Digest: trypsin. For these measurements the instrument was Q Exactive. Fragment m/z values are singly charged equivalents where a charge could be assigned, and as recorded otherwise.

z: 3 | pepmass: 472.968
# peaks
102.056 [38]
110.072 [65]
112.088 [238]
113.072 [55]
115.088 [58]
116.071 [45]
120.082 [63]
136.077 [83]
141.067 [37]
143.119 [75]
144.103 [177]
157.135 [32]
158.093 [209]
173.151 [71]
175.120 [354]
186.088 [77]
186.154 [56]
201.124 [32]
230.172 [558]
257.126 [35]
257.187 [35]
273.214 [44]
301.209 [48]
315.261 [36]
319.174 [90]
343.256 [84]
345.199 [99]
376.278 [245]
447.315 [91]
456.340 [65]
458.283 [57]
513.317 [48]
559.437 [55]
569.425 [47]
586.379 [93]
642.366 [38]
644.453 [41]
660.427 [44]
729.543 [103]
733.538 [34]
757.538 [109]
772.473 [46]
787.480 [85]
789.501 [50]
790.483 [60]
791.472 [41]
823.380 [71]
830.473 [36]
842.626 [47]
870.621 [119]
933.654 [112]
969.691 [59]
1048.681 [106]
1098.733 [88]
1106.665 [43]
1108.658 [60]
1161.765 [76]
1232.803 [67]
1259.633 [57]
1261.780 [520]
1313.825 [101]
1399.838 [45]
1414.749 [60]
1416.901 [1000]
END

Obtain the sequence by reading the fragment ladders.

Precursor neutral mass is 1415.882 Da (m/z 472.968, charge state 3+).

Beginning at water plus a proton (19.018), read the y ions from the C-terminus:
y1 175.120: +156.102 = R
y3 319.174: +144.054 = a gap consistent with G + S
y 830.473: +511.299 = a gap that this step does not resolve
From: last y ion; to: whole peptide (MH+); difference: 586.42 = K(+229.16) with the terminal +229.16

b series, read from the N-terminus, starting from a proton (1.007):
b2 644.453: +643.446 = a gap consistent with G + K(+229.16), after taking off the terminal +229.16
b3 757.538: +113.085 = L/I
b4 870.621: +113.083 = L/I
b5 969.691: +99.070 = V
b6 1098.733: +129.042 = E
From the last b ion to the whole peptide (MH+, less water): 300.15 = a gap that this step does not resolve

Between the cleavages of b 644.453 and y 830.473, by the precursor mass: 57.03 = G

What the steps support is (+229.16)-K(+229.16)GLLVE[144.054]R; they leave the rest open. I and L are not distinguished.

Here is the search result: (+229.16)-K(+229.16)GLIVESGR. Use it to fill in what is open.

SG weighs 144.053, for the gap of 144.054.
Calculated mass 1415.887 Da; observed 1415.882 Da.

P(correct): 0.99
Assigned peaks:
102.056 immonium E
112.088 immonium R-NH3
158.093 y1-NH3
175.120 y1
230.172 whole tag
319.174 y3
559.437 a1
642.366 y6-H2O
644.453 b2
729.543 a3
757.538 b3
830.473 y8
842.626 a4
870.621 b4
969.691 b5
1098.733 b6
1416.901 precursor